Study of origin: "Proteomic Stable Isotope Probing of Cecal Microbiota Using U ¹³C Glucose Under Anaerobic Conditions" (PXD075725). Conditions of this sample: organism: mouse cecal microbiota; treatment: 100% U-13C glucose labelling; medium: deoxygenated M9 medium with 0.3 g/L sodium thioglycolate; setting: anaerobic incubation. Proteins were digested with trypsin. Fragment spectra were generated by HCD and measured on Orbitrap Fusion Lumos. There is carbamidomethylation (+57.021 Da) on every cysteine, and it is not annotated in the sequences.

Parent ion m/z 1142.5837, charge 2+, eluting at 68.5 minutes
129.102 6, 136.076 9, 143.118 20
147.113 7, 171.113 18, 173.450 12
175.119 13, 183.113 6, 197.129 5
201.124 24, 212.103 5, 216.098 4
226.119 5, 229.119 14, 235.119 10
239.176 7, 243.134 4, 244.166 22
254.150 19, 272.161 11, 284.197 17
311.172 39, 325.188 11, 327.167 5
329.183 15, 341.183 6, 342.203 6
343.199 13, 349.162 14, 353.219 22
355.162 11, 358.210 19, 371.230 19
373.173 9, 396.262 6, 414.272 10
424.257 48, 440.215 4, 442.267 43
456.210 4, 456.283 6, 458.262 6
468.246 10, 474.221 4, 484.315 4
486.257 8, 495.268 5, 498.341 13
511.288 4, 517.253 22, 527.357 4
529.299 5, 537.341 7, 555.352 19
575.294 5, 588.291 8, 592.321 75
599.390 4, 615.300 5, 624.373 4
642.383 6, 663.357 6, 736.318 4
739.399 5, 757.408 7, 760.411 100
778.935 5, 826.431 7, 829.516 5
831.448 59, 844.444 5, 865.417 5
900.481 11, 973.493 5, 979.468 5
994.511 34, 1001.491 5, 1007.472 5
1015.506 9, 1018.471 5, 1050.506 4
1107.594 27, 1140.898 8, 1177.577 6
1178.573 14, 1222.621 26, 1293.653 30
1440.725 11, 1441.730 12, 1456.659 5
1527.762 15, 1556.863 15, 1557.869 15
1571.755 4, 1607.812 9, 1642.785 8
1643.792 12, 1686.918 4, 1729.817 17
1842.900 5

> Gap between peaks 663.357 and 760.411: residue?
Gap of 97.054 observed, consistent with residue mass 97.053 for proline (P).

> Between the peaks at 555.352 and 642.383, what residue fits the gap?
Measured gap 87.031 versus residue mass 87.032: a match to serine (S).

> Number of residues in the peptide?
Length: 22 residues.

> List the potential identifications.
AVISALSDSFADLYAPAPHNPK - 99%

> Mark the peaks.
147.113 is y1+, 244.166 is y2+, 358.210 is y3+, 495.268 is y4+, 592.321 is y5+, 663.357 is y6+, 760.411 is y7+, 831.448 is y8+, 994.511 is y9+, 1107.594 is y10+, 1222.621 is y11+, 1293.653 is y12+, 1440.725 is y13+, 1527.762 is y14+, 1642.785 is y15+, 1729.817 is y16+, 865.417 is y16++, 1842.900 is y17+, 171.113 is b2+, 284.197 is b3+, 371.230 is b4+, 442.267 is b5+, 555.352 is b6+, 642.383 is b7+, 757.408 is b8+, 844.444 is b9+, 1177.577 is b12+, 129.102 is y1-H2O+, 341.183 is y3-NH3+, 575.294 is y5-NH3+, 353.219 is b4-H2O+, 424.257 is b5-H2O+, 537.341 is b6-H2O+, 624.373 is b7-H2O+, 739.399 is b8-H2O+, 826.431 is b9-H2O+, 973.493 is b10-H2O+, 143.118 is a2+, 414.272 is a5+, 527.357 is a6+, 183.113 is IS-H2O internal, 201.124 is IS internal, 212.103 is NP internal, 229.119 is DL internal, 235.119 is PH internal, 254.150 is ISA-H2O internal, 272.161 is ISA internal, 349.162 is PHN internal, 517.253 is PAPHN internal, 136.076 is Y immonium, 1441.730 is y13+ isotope, 1643.792 is y15+ isotope

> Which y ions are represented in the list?
y1, y2, y3, y4, y5, y6, y7, y8, y9, y10, y11, y12, y13, y14, y15, y16 and y17.

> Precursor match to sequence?
Referenced to the computed m/z of 1142.5840, the error is -0.3 ppm.